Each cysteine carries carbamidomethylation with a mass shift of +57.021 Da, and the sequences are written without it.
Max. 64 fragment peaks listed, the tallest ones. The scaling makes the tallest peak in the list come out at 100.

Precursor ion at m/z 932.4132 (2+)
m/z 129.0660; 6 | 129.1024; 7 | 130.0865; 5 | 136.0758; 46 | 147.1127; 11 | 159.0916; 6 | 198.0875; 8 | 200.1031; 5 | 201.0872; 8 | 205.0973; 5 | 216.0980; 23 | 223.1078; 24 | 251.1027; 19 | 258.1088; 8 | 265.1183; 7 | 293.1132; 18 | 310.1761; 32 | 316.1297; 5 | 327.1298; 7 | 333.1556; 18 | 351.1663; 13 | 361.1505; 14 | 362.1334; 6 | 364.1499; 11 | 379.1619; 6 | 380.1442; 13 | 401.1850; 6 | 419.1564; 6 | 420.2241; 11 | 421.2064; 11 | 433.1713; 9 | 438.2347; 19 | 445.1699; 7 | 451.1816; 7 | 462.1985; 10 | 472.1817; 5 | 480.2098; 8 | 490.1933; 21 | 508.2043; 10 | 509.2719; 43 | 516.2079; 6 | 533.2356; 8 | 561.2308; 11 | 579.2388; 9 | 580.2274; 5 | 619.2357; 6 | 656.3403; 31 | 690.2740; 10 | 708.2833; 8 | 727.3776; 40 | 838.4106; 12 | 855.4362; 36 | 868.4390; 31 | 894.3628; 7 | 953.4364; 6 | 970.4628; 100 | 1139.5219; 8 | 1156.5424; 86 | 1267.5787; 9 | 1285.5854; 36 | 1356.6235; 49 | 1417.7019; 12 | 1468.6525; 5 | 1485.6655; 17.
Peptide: GASYEAEWN(deam)QAFAQYK
Chance of being right: 98%
Modified residues: deamidation on N9; Calculated monoisotopic mass: 1862.8111 Da; Precursor mass error: +0.4 ppm; Matched intensity: 87%; Bonds covered: 14 of 15; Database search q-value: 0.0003; Source protein: Transketolase (tktA, P73282); Protein positions: 308-323; Species: Synechocystis sp.; Residues whose order the peaks leave open: G1-A2
Marked peaks: 970.4628 (y8), 1156.5424 (y9), 1356.6235 (y11), 136.0758 (immonium Y), 509.2719 (y4), 727.3776 (y6), 1285.5854 (y10), 855.4362 (y7), 310.1761 (y2), 656.3403 (y5), 223.1078 (int. SY-CO), 216.0980 (b3), 490.1933 (b5-H2O), 251.1027 (int. SY), 438.2347 (y3), 293.1132 (int. YE), 1485.6655 (y12), 361.1505 (b4-H2O), 380.1442 (int. SYE), 351.1663 (a4), 838.4106 (y7-NH3), 364.1499 (int. YEA), 147.1127 (y1), 420.2241 (y3-H2O), 561.2308 (b6-H2O), 421.2064 (y3-NH3), 462.1985 (int. N(deam)QAF), 690.2740 (b7-H2O), 508.2043 (b5), 1267.5787 (y10-H2O), 579.2388 (b6), 198.0875 (b3-H2O), 201.0872 (int. EA), 1139.5219 (y9-NH3), 708.2833 (b7), 480.2098 (a5), 265.1183 (int. YE-CO), 894.3628 (b8), 451.1816 (int. ASYE), 129.1024 (y1-H2O), 362.1334 (int. SYE-H2O), 159.0916 (immonium W), 129.0660 (b2), 379.1619 (b4), 516.2079 (int. EAEW), 953.4364 (y8-NH3), 316.1297 (int. EW), 130.0865 (y1-NH3), 200.1031 (int. QA)

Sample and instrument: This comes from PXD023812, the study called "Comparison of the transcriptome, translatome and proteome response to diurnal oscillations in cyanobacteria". The biological source of the sample is Synechocystis sp. PCC 6803 substr. GT-I. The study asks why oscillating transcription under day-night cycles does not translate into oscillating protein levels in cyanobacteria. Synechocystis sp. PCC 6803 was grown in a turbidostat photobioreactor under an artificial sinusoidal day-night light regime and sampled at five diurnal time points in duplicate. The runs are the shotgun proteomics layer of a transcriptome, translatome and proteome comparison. Sample conditions: strain: PCC 6803 substrain GT-I; material: cells; medium: BG-11; setting: turbidostat photobioreactor, artificial day-night light regime, 7% CO2. Digestion: trypsin. Fragment spectra were generated by HCD and measured on Q Exactive HF.